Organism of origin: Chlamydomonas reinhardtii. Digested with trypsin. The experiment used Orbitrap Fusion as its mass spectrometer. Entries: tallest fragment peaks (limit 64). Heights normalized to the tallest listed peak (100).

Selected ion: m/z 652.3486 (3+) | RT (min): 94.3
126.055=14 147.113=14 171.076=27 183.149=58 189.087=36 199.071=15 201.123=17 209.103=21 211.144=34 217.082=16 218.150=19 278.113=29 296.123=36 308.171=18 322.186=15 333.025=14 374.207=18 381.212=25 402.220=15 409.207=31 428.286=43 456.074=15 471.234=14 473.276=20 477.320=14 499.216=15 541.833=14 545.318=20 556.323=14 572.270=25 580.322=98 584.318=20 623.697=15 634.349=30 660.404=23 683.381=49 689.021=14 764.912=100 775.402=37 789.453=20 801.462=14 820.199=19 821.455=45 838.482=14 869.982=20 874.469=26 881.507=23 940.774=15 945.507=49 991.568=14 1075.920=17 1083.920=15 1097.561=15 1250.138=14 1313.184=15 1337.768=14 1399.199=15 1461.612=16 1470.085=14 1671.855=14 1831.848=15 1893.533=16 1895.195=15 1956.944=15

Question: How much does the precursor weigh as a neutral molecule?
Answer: By the relation M = (m/z − 1.00728) × 3, M is 1954.024 Da.

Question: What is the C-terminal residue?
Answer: K = lysine.

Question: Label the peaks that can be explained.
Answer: 147.113: y1, 189.087: a2, 199.071: b2-H2O, 201.123: y2-NH3, 217.082: b2, 218.150: y2, 296.123: b3-H2O, 308.171: int(VAH), 322.186: int(AHI), 374.207: int(PLY), 409.207: b4-H2O, 428.286: y4, 471.234: int(YVAH), 473.276: int(PLYV), 572.270: b5-H2O, 580.322: y16 3+, 683.381: y13 2+, 764.912: y14 2+, 775.402: y7, 789.453: y15-CH4SO 2+, 821.455: y15 2+, 869.982: y16 2+, 874.469: y8, 881.507: y9-CH4SO, 945.507: y9

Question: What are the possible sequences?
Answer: {"ESPLYVAHIAVEM(+15.99)APIAK": "99%"}